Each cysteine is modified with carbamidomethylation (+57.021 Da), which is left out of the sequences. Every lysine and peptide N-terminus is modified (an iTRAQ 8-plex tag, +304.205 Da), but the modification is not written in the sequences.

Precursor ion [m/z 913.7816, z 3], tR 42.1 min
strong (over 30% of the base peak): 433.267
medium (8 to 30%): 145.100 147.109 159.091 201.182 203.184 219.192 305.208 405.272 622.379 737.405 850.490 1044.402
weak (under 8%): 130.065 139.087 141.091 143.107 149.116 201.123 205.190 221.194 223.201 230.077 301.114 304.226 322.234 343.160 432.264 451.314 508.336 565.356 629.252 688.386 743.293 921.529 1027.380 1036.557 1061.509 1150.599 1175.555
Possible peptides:
* QPGTSGNDNWDLNDALDGGGK [almost certain, 99%]
Calculated monoisotopic mass: 2738.3357 Da; Precursor error: -4.7 ppm; Matched intensity: 64%; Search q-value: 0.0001; Measured neutral mass: 2738.323 Da; Stretches of unproven order: P2-T4, S5-D8, W10-L12
Peak identities: 159.091 is W immonium | 230.077 is ND internal | 301.114 is NDA internal | 343.160 is DLN internal | 405.272 is a1 | 433.267 is b1 | 451.314 is y1 | 508.336 is y2 | 565.356 is y3 | 622.379 is y4 | 688.386 is b4 | 737.405 is y5 | 850.490 is y6 | 921.529 is y7 | 1036.557 is y8 | 1061.509 is b8 | 1150.599 is y9 | 1175.555 is b9

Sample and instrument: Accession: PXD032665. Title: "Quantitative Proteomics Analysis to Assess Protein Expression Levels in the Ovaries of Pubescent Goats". Organism: Capra hircus. Conditions of this sample: strain: Anhui white goat; material: ovary; itraq mix: prepubertal and pubertal ovaries. Peptides were produced with trypsin as the protease. Instrument | Q Exactive HF.